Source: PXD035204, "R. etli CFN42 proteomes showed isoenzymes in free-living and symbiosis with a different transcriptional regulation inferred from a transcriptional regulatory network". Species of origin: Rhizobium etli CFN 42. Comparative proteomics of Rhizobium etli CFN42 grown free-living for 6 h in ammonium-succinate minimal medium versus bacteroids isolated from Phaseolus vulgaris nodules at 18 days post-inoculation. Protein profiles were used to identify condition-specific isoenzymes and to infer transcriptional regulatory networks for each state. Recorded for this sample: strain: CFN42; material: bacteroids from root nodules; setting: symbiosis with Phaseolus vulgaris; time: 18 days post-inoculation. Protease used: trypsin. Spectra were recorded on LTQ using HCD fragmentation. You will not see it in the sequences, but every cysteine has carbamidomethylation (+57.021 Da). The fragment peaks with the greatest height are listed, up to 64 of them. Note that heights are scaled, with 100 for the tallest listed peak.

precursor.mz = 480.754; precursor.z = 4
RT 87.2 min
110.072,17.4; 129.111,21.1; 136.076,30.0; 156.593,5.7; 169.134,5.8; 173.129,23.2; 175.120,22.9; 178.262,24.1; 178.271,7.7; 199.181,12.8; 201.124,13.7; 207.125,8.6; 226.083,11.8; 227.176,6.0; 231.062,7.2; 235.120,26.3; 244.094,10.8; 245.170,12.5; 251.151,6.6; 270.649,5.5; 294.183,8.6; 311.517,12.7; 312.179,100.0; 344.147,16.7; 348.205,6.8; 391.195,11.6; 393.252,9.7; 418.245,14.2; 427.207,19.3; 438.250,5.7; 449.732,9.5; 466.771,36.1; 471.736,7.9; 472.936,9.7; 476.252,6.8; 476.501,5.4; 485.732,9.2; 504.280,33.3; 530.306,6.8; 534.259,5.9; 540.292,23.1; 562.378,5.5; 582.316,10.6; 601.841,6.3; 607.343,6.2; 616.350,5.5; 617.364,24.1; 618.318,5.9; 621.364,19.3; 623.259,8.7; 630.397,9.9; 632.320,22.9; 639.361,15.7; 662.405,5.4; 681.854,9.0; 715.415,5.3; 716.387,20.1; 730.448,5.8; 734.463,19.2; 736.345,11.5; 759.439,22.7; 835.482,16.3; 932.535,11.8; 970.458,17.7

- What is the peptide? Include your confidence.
  ENYPHLPHPPVVLDHR (99%)

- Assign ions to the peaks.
  imm. H: 110.072
imm. Y: 136.076
y2(2+): 156.593
y1: 175.120
internal PH-CO: 207.125
b2-H2O: 226.083
internal PH: 235.120
b2: 244.094
internal HL: 251.151
y4(2+): 270.649
internal PPV: 294.183
y8(3+): 311.517
y2: 312.179
internal PHL: 348.205
internal PPVV: 393.252
y7(2+): 418.245
y3: 427.207
y8(2+): 466.771
y12(3+): 472.936
parent-H2O(4+): 476.252
parent-NH3(4+): 476.501
b8-H2O(2+): 485.732
b9-H2O(2+): 534.259
y4: 540.292
internal PHLPH: 582.316
internal PPVVLD: 621.364
b5-H2O: 623.259
b11-H2O(2+): 632.320
y5: 639.361
b12-H2O(2+): 681.854
b6-H2O: 736.345
y7: 835.482
y8: 932.535
b8-H2O: 970.458

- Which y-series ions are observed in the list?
  y1, y2, y3, y4, y5, y7, y8 and y12.

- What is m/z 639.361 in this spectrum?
  What appears at m/z 639.361 is y5, namely the last 5 residues (VLDHR), charge 1+.

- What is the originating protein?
  Beta-D-galactosidase protein (lacZ2, Q2K3X6), residues 597 to 612.